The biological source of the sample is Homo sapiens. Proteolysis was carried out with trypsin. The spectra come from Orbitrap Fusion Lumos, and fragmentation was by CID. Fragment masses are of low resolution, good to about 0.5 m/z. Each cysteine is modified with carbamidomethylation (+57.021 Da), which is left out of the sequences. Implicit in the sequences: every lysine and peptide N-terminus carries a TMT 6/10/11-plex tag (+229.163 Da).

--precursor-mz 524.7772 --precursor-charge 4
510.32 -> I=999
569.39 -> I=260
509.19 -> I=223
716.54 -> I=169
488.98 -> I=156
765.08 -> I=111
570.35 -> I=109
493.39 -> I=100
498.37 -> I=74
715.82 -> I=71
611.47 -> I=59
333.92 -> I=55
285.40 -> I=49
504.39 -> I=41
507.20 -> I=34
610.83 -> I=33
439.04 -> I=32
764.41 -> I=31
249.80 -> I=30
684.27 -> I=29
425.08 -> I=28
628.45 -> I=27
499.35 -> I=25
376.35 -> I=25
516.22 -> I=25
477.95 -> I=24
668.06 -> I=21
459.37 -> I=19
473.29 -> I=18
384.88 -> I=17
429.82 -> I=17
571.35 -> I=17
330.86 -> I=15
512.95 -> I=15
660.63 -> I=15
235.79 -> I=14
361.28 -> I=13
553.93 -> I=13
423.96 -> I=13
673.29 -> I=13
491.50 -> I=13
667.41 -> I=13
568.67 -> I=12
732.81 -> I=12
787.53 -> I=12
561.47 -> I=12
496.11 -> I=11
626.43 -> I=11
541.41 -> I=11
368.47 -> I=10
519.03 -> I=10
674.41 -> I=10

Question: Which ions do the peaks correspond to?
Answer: b_2^2 249.80, b_3^2 285.40, b_4^2 333.92, y_1 376.35, b_6^2 439.04, b_2 498.37, b_2 M+1 499.35, y_11^3 510.32, b_3 569.39, b_3 M+1 570.35, y_8^2 610.83, y_11^2 764.41

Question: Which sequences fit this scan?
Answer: MHAPPINMESVHM[+15.9949]K
How sure: fairly confident
Not ruled out: MHAPPINM[+15.9949]ESVHMK [doubtful]
The peaks do not settle the modification site.

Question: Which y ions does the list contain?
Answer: y1, y8 and y11.

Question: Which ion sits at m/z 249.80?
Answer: Peak at m/z 249.80, assigned b_2^2: the first 2 residues (MH), charge 2+.

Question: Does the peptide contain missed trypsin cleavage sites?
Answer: None present.